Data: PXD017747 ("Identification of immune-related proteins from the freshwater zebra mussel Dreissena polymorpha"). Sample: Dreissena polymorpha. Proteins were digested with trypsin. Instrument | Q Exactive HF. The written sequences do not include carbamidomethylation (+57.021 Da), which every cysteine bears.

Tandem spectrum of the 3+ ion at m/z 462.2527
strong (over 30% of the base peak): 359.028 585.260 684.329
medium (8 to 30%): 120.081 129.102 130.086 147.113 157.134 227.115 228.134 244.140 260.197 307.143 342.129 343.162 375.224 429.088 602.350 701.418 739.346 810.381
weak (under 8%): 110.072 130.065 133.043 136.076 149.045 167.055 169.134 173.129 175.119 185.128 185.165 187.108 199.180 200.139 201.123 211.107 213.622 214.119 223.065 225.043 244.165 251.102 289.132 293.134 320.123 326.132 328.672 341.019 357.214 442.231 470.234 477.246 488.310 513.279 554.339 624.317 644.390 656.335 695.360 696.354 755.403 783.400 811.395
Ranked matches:
- SRPEDVVNLDLK [near certain]
Calculated monoisotopic mass: 1383.7358 Da
Explained intensity: 57%
Organism: Dreissena polymorpha
Annotated peaks: b5 at 585.260; b6 at 684.329; y2 at 260.197; y5 at 602.350; y1 at 147.113; y1-H2O at 129.102; int NL at 228.134; int NLD at 343.162; b2 at 244.140; y6 at 701.418; b2-NH3 at 227.115; y3 at 375.224; int PED at 342.129; y1-NH3 at 130.086; y4 at 488.310; b4 at 470.234; int NL-CO at 200.139; int VN at 214.119; int VNLD at 442.231; b5^2 at 293.134; a6 at 656.335; a7 at 755.403; y3-H2O at 357.214; b7 at 783.400